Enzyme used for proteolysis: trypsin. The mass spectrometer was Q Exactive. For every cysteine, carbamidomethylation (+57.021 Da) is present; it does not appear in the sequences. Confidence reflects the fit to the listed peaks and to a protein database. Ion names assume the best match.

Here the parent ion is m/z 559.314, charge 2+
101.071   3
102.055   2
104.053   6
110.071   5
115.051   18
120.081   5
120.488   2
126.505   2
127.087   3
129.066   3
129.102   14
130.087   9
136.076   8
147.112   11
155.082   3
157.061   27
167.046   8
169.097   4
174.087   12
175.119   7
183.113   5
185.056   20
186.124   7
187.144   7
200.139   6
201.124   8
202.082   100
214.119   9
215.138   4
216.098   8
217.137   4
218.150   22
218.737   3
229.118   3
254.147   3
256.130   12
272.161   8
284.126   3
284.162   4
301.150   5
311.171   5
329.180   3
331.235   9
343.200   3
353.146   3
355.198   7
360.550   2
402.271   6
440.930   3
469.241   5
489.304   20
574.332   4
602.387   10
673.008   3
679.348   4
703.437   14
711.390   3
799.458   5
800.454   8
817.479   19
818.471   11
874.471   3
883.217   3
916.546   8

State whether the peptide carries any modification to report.
No, none to report.

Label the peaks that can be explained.
y1	147.112
y2	218.150
y3	331.235
y4	402.271
y5	489.304
y6	602.387
y7	703.437
y8	817.479
y9	916.546
b2	202.082
b3	301.150
y1-H2O	129.102
y1-NH3	130.087
y2-H2O	200.139
y2-NH3	201.124
y8-NH3	800.454
b2-NH3	185.056
b3-NH3	284.126
a2	174.087
internal-NV-CO	186.124
internal-TL-CO	187.144
internal-NV	214.119
internal-TL	215.138
internal-NT	216.098
internal-LSA	272.161
internal-NTL-H2O	311.171
internal-NTL	329.180
internal-SALA	343.200

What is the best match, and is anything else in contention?
SNVNTLSALAK, probability 0.99

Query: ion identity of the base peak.
m/z 202.082 corresponds to b2, i.e. the first 2 residues (SN), charge 1+.

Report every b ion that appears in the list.
b2 and b3.

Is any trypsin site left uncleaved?
Zero.

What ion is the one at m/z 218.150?
Ion: y2. m/z: 218.150. Corresponds to the last 2 residues (AK), charge 1+.